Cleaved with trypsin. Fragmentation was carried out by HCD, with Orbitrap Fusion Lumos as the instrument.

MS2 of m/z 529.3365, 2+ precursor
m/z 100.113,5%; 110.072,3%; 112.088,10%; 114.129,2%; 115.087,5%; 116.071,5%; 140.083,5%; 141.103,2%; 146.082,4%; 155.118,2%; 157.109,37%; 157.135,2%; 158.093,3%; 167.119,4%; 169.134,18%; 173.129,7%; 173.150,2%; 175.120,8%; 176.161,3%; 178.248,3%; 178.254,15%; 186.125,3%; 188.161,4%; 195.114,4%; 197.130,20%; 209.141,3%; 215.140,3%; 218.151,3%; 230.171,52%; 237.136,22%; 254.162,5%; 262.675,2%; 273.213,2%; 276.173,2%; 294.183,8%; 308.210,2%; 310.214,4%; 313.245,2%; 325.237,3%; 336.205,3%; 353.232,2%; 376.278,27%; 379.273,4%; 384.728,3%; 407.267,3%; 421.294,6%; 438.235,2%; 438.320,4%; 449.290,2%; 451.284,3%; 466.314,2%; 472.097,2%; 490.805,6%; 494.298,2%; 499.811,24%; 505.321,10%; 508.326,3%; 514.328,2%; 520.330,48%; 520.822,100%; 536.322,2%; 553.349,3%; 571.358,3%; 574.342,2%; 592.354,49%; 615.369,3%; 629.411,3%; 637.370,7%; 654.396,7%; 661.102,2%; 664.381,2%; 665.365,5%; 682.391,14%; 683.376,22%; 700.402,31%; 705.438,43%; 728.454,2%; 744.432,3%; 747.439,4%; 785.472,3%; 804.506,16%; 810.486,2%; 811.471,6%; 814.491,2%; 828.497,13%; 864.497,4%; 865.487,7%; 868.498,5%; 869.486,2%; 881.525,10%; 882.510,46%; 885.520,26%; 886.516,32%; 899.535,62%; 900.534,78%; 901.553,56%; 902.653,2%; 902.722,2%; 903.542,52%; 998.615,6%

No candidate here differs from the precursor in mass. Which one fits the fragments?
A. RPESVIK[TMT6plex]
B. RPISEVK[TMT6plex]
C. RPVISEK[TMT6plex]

Choose C, RPVISEK[TMT6plex].

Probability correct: 99%
Matched peaks:
112.088: imm(R-17)
230.171: tag ion
237.136: b2-17
254.162: b2
310.214: internal PVI
325.237: a3
336.205: b3-17
353.232: b3
376.278: y1
438.320: a4
449.290: b4-17
451.284: y6^2
466.314: b4
505.321: y2
520.330: p-18^2
520.822: p-17^2
536.322: b5-17
553.349: b5
574.342: y3-18
592.354: y3
654.396: a6
664.381: b6-18
665.365: b6-17
682.391: b6
705.438: y4
804.506: y5
901.553: y6